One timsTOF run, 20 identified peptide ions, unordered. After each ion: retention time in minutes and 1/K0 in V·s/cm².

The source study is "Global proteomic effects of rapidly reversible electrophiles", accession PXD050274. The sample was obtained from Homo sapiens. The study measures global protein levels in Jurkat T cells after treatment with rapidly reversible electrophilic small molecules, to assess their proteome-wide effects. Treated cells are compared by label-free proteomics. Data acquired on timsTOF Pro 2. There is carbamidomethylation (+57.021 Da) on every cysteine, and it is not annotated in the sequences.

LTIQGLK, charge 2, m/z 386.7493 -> 1/K0 0.718, RT 27.8 min
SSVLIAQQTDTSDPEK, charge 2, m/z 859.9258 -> 1/K0 1.034, RT 25.1 min
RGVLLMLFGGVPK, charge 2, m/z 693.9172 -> 1/K0 0.988, RT 43.0 min
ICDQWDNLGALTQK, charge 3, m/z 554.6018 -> 1/K0 0.801, RT 36.5 min
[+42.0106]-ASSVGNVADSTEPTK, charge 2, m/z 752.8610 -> 1/K0 1.008, RT 25.8 min
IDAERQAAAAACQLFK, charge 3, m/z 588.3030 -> 1/K0 0.869, RT 35.7 min
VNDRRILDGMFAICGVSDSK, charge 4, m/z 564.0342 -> 1/K0 0.842, RT 36.5 min
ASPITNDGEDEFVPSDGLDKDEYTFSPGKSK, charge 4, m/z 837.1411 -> 1/K0 1.006, RT 33.7 min
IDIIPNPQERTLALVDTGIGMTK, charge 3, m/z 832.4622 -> 1/K0 0.958, RT 40.0 min
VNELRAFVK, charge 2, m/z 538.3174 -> 1/K0 0.860, RT 26.6 min
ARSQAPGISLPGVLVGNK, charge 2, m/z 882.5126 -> 1/K0 1.097, RT 35.2 min
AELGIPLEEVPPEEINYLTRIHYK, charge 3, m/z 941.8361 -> 1/K0 0.999, RT 42.8 min
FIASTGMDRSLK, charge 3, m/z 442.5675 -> 1/K0 0.765, RT 24.8 min
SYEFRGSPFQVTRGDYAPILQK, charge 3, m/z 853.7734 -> 1/K0 1.038, RT 35.4 min
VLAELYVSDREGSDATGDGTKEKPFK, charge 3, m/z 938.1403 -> 1/K0 1.031, RT 27.4 min
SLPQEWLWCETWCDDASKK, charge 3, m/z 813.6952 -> 1/K0 0.931, RT 41.6 min
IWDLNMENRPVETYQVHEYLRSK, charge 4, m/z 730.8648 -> 1/K0 0.919, RT 33.8 min
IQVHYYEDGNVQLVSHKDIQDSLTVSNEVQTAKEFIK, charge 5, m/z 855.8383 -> 1/K0 1.049, RT 37.6 min
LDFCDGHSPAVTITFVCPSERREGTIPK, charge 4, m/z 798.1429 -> 1/K0 0.992, RT 34.1 min
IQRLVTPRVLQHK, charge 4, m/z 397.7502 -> 1/K0 0.739, RT 22.1 min